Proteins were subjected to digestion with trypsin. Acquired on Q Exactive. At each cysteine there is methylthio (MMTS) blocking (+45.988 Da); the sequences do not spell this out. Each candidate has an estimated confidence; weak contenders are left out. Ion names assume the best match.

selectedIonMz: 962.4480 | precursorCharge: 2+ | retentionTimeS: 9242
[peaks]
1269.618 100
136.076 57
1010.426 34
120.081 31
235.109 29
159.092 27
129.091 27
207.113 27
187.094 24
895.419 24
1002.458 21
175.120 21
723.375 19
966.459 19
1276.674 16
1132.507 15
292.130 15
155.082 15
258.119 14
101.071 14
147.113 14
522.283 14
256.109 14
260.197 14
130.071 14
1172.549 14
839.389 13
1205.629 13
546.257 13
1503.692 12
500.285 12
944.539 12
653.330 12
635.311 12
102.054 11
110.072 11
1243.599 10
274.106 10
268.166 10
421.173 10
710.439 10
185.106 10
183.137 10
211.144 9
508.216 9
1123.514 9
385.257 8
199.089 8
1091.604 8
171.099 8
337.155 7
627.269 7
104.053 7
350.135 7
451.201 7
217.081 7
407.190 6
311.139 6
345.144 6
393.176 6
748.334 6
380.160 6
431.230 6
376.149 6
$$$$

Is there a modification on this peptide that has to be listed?
No modification to report.

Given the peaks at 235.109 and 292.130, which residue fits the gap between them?
They sit 57.021 apart, and that matches glycine (G) (residue mass 57.021).

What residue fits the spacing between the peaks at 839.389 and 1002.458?
With a residue mass of 163.063, tyrosine (Y) matches the gap of 163.069.

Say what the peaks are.
y1 +K = 147.113; y2 +I = 260.197; y4 +FD = 522.283; y5 +M = 653.330; y7 +DA = 839.389; y8 +Y = 1002.458; y10 +GI = 1172.549; y11 +P = 1269.618; y11++ = 635.311; y13 +SF = 1503.692; b2 +YA = 235.109; b3 +G = 292.130; b4 +E = 421.173; a2 = 207.113; a4 = 393.176; internal-PG = 155.082; internal-ES = 217.081; internal-PGI = 268.166; internal-YDA = 350.135; internal-PGIY = 431.230; internal-PGIYD = 546.257; E immonium = 102.054; M immonium = 104.053; F immonium = 120.081; Y immonium = 136.076

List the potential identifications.
YAGESFPGIYDAMFDIK (firm)

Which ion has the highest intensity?
Ion: y11. m/z: 1269.618. Corresponds to the last 11 residues (PGIYDAMFDIK), charge 1+.

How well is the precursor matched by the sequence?
Using the theoretical m/z of 962.4453, one obtains an error of +2.8 ppm.